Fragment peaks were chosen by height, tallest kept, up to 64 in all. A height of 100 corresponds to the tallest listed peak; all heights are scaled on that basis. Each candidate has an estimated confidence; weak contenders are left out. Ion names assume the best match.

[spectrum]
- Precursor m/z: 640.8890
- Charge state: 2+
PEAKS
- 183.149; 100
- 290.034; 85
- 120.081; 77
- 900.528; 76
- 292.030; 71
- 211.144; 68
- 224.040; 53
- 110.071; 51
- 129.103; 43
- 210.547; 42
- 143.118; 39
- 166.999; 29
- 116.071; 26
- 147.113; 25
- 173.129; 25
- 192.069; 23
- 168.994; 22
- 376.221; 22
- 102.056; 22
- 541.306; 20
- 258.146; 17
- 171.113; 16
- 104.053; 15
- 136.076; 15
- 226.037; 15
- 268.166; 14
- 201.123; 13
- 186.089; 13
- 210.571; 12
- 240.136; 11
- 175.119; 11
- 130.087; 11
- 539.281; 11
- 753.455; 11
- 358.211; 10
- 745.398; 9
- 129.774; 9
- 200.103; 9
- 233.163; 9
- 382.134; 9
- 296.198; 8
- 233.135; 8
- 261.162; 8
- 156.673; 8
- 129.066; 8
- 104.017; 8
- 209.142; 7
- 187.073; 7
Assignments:
147.113 y1+ +K
541.306 y5+
753.455 y7+ +IV
900.528 y8+ +F
171.113 b2+ +GI
268.166 b3+ +P
129.103 y1-H2O+
130.087 y1-NH3+
143.118 a2+
358.211 int PIF
110.071 immonium H
120.081 immonium F
Ranked matches:
* GIPIFIVGHVTK (99%)
Mods: none; Explained intensity: 32%; From protein: DNA repair protein RadA (radA, P37572); Position in protein: 209-220; Precursor neutral mass: 1279.763 Da

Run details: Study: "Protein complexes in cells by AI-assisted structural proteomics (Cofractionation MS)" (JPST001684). The sample was obtained from Bacillus subtilis subsp. subtilis str. 168. The study maps protein–protein interactions in Bacillus subtilis by combining in-cell crosslinking MS, co-fractionation MS and AlphaFold-Multimer structure prediction. In this co-fractionation dataset, lysates of cells crosslinked in vivo with DSSO and of untreated cells (three replicates each) were separated by size exclusion chromatography and fractions analysed by label-free LC-MS/MS to compare co-elution profiles. Sample details: strain: 168. The proteins had been digested by trypsin. The measurements were made on Q Exactive.